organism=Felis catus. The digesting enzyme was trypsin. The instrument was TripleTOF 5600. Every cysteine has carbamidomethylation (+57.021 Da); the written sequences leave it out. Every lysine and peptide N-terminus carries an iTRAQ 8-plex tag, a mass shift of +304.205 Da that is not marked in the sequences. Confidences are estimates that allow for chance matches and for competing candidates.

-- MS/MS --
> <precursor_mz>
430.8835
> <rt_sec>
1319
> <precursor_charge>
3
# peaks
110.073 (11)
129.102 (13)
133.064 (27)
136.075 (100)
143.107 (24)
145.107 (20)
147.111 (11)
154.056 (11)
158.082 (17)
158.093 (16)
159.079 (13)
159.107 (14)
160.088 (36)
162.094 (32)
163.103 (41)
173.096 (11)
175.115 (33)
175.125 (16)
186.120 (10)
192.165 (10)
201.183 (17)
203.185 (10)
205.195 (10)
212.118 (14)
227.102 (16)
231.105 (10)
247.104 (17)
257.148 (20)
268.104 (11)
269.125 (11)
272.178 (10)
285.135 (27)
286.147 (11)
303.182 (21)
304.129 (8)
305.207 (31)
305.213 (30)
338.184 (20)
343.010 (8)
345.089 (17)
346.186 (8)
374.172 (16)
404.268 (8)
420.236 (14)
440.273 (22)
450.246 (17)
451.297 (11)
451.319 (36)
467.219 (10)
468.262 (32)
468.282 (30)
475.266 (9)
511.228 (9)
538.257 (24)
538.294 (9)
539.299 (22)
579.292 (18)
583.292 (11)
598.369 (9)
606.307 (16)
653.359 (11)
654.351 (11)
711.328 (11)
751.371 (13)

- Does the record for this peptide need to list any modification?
  The answer is no.

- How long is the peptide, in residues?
  Residues: 7.

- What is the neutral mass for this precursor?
  1289.629 Da [(m/z − 1.00728) × 3].

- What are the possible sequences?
  YDEEFQR
Confidence: 98%

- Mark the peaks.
  y2 303.18, y3 450.25, y4 579.29, b1 468.28, b2 583.29, y1-NH3 158.09, y2-NH3 286.15, a1 440.27, immonium Y 136.08, whole tag 305.21

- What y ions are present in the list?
  y2, y3 and y4.